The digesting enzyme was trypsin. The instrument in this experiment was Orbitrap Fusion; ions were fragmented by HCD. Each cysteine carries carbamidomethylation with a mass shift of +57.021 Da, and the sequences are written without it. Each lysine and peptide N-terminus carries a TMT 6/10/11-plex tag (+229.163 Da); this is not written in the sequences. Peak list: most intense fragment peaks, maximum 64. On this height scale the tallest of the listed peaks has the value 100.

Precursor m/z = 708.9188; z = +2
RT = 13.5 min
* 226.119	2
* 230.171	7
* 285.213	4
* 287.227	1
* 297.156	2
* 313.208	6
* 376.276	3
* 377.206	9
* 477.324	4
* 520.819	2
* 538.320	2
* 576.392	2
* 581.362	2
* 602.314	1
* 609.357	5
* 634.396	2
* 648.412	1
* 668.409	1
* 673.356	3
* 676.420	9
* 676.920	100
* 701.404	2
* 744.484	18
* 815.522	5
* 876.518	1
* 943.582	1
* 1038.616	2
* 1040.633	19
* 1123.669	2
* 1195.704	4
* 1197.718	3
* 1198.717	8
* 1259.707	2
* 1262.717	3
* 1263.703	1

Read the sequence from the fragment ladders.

Given a precursor m/z of 708.9188 and a charge of 2+, the neutral mass equals 1415.823 Da.

y ions, from the C-terminus, starting at water plus a proton (19.018):
y1 376.276: +357.258 = K(+229.16)
y2 477.324: +101.048 = T
y3 576.392: +99.068 = V
y5 744.484: +168.092 = a gap (could be A + P, in either order)
y6 815.522: +71.038 = A
y7 943.582: +128.060 = Q
y8 1040.633: +97.051 = P
Step from the last y ion to MH+: 376.20 = M(+15.99) with the terminal +229.16

Take a proton (1.007) as the start and read the b series from the N-terminus:
b1 377.206: +376.199 = M(+15.99) with the terminal +229.16
b3 602.314: +225.108 = a gap (could be P + Q, in either order)
b4 673.356: +71.042 = A

Reading, N- to C-terminus: M(+15.99)PQA<gap 168.092>VTK (unresolved stretches are given as masses).

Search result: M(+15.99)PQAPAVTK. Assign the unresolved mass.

The gap of 168.092 is PA, calculated 168.090.
The whole peptide comes to 1415.821 Da, against 1415.823 measured.

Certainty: 0.99
Matched peaks: cleaved tag at 230.17, internal PQA at 297.16, y1 at 376.28, b1 at 377.21, y2 at 477.32, y8 2+ at 520.82, b3-CH4SO at 538.32, y3 at 576.39, b3 at 602.31, b4-CH4SO at 609.36, b4 at 673.36, parent-CH4SO 2+ at 676.92, y5 at 744.48, y6 at 815.52, b7-CH4SO at 876.52, y7 at 943.58, y8 at 1040.63